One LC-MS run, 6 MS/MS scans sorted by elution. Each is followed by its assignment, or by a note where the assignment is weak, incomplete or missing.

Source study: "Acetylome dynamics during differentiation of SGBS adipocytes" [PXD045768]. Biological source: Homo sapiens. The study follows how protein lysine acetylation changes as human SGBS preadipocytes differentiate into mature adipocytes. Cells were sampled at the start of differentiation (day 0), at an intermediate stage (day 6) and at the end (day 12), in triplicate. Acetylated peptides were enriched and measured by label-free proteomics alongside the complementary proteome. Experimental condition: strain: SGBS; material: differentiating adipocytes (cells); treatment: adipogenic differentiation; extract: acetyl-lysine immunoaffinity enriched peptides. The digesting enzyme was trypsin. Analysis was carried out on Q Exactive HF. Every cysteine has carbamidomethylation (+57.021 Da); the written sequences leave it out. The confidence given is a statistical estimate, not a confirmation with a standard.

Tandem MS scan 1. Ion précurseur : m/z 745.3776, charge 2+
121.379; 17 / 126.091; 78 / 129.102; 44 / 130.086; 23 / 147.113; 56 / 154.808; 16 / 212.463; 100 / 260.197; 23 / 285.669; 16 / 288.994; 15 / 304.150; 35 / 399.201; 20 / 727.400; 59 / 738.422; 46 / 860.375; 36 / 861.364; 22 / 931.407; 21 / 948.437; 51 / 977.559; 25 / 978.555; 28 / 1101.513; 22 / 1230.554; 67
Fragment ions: 147.113 y1+ +K, 260.197 y2+ +I, 860.375 b7+, 931.407 b8+ +A, 1101.513 b9+ +K(ac), 1230.554 b10+ +E, 129.102 y1-H2O+, 130.086 y1-NH3+, 727.400 y6-H2O+, 126.091 imm. K(ac)-NH3
Peptide call: RPPAYCDAK(ac)EIK (90%)
Error: +0.8 ppm; Measured neutral mass: 1488.741 Da; Stretches of unproven order: R1-D7

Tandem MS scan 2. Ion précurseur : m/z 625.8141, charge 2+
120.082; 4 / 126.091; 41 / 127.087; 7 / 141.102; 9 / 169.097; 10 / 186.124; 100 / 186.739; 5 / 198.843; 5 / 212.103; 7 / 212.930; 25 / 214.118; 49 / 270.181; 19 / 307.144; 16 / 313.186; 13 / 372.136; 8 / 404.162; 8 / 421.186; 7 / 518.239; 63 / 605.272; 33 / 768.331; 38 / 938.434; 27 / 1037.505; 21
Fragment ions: 307.144 y2+ +CK, 421.186 y3+ +N, 518.239 y4+ +P, 605.272 y5+ +S, 768.331 y6+ +Y, 938.434 y7+ +K(ac), 1037.505 y8+ +V, 214.118 b2+ +NV, 313.186 b3+ +V, 404.162 y3-NH3+, 186.124 a2+, 212.103 int(PN), 270.181 int(VK(ac)), 372.136 int(PNC), 126.091 imm. K(ac)-NH3
Peptide call: NVVK(ac)YSPNCK (99%)
Error: +0.9 ppm; Measured neutral mass: 1249.614 Da; Stretches of unproven order: N1-V2, C9-K10

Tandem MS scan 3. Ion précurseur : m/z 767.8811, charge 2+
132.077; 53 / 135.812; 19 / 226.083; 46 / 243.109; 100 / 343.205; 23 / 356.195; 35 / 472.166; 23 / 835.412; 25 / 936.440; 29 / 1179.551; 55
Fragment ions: 835.412 y7+, 936.440 y8+ +T, 1179.551 y11+ +GSV, 243.109 b2+ +NQ, 356.195 b3+ +I, 226.083 b2-NH3+
Peptide call: NQIGSVTESLQACK (60%) or NQIGSVTESIQACK (25%)
Measured neutral mass: 1533.748 Da

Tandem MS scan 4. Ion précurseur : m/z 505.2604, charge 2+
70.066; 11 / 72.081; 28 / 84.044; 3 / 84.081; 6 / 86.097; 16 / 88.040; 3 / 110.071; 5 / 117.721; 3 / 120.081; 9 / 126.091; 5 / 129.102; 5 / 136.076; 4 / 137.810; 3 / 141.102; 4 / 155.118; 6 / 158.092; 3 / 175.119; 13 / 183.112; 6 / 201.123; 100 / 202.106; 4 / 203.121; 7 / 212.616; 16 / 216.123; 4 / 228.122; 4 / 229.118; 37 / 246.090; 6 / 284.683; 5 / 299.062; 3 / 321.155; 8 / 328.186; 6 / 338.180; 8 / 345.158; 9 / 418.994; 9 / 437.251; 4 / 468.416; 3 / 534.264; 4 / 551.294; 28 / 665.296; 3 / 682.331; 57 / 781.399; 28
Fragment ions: 175.119 y1+ +R, 338.180 y2+ +Y, 437.251 y3+ +V, 551.294 y4+ +N, 682.331 y5+ +M, 781.399 y6+ +V, 229.118 b2+ +DL, 328.186 b3+ +V, 158.092 y1-NH3+, 321.155 y2-NH3+, 534.264 y4-NH3+, 88.040 a1+, 201.123 a2+, 246.090 int(MN), 345.158 int(VMN), 72.081 imm. V, 86.097 imm. L/I, 136.076 imm. Y
Peptide call: DLVMNVYR (99%)
Error: -0.0 ppm; Measured neutral mass: 1008.506 Da; Stretches of unproven order: D1-L2

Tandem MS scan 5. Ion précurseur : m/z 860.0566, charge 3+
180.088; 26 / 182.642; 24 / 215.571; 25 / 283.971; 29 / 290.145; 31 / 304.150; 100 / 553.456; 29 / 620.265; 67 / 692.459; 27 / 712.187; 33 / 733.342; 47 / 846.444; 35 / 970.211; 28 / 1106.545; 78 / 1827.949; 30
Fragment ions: 290.145 y2+ +DR, 620.265 y6+, 733.342 y7+ +I, 846.444 y8+ +L, 1106.545 y10+ +PY
Peptide call: GVNCIDYYSGGDK(ac)PYLISGADDR with an M+1 precursor (60%)
Measured neutral mass: 2577.148 Da (M+1 peak)

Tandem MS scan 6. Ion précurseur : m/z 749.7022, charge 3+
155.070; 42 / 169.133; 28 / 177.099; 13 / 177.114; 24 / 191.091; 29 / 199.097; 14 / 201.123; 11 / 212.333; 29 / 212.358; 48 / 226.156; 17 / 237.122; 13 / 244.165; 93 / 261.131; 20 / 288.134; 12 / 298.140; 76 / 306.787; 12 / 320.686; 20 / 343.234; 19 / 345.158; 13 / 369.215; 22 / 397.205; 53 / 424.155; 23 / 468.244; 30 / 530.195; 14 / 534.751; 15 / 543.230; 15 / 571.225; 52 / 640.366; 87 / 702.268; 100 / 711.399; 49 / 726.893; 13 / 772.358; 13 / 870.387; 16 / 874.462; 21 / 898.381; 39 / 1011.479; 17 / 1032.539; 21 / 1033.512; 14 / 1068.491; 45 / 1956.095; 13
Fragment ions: 244.165 y2+ +PK, 343.234 y3+ +V, 640.366 y6+ +PAE, 320.686 y6++, 711.399 y7+ +A, 874.462 y8+ +Y, 1032.539 y10+ +GT, 424.155 b4+, 571.225 b5+ +F, 702.268 b6+ +M, 898.381 b8+ +PV, 1011.479 b9+ +L, 1068.491 b10+ +G, 534.751 b10++, 226.156 y2-H2O+, 543.230 a5+, 870.387 a8+, 298.140 int(PAE), 397.205 int(PAEV)
Peptide call: NDGHFMPVLGFGTYAPAEVPK (99%)
Error: +0.8 ppm; Measured neutral mass: 2246.085 Da; Stretches of unproven order: N1-H4, P7-V8, G12-T13, P16-E18, P20-K21